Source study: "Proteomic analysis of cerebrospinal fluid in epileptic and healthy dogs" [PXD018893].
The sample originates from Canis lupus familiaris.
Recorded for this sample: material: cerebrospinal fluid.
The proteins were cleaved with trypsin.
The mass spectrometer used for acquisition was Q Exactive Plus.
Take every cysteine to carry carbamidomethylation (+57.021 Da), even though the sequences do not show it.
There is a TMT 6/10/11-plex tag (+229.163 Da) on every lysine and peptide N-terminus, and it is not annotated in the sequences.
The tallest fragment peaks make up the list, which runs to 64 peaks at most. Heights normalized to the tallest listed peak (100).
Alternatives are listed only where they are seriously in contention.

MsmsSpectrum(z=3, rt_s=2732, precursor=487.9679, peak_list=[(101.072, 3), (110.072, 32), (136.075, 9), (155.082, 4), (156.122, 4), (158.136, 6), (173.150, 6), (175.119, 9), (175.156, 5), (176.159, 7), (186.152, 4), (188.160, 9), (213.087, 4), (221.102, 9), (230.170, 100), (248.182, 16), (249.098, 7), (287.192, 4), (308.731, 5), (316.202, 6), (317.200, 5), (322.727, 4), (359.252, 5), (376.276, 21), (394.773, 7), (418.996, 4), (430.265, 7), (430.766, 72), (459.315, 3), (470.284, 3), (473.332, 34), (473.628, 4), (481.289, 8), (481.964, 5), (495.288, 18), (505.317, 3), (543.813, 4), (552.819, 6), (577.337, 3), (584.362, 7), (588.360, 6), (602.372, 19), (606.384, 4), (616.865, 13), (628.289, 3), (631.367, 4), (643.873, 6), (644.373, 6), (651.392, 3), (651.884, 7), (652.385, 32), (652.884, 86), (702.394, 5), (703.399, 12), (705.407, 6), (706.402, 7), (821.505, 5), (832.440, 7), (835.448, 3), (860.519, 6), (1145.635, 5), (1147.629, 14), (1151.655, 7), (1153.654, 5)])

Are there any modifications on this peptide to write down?
The answer is no.

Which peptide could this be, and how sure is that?
1. GKTDEPK, 98%

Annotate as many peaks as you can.
230.170 whole tag, 287.192 b1, 322.727 b2^2, 359.252 y1-NH3, 376.276 y1, 430.766 b4^2, 473.332 y2, 481.964 precursor-H2O^3, 495.288 b5^2, 543.813 b6^2, 584.362 y3-H2O, 588.360 y6^2, 602.372 y3, 860.519 b4

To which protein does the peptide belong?
Secretogranin-3 (SCG3, A0A8C0TMW7), residues 512 to 518 (other genes whose proteins hold it: 4).

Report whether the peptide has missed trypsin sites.
It contains 1, located after K2.